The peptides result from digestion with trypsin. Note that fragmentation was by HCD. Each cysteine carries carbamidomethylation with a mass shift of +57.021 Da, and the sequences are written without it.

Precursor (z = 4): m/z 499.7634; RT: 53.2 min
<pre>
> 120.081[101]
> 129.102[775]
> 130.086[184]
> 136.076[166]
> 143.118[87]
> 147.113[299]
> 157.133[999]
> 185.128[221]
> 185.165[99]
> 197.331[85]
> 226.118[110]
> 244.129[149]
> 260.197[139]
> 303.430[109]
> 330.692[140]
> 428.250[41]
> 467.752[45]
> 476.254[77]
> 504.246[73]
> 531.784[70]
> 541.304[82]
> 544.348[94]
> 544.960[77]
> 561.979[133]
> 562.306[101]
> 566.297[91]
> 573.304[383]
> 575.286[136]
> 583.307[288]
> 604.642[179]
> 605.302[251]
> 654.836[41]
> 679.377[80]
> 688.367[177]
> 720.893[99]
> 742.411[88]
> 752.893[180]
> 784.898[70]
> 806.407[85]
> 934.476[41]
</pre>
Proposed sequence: AIDKM(+15.99)IVMGSKM(+15.99)DGNLLK
Probability correct: 60%
Other possibilities: AIDKM(+15.99)IVM(+15.99)GSKMDGNLLK - 35%
These differ only in where the modification sits.
Fragment matches for the leading candidate:
<pre>
> 120.081[101] none
> 129.102[775] y1-H2O
> 130.086[184] y1-NH3
> 136.076[166] none
> 143.118[87] none
> 147.113[299] y1
> 157.133[999] a2
> 185.128[221] b2
> 185.165[99] none
> 197.331[85] none
> 226.118[110] none
> 244.129[149] internal-DK
> 260.197[139] y2
> 303.430[109] none
> 330.692[140] none
> 428.250[41] b4
> 467.752[45] y8++
> 476.254[77] none
> 504.246[73] internal-IDKM(+15.99)
> 531.784[70] none
> 541.304[82] none
> 544.348[94] y5
> 544.960[77] none
> 561.979[133] none
> 562.306[101] none
> 566.297[91] y15+++
> 573.304[383] y11-CH4SO++
> 575.286[136] b5
> 583.307[288] none
> 604.642[179] y16+++
> 605.302[251] y11++
> 654.836[41] y12++
> 679.377[80] none
> 688.367[177] b6
> 720.893[99] none
> 742.411[88] y7-CH4SO
> 752.893[180] y14-CH4SO++
> 784.898[70] y14++
> 806.407[85] y7
> 934.476[41] none
</pre>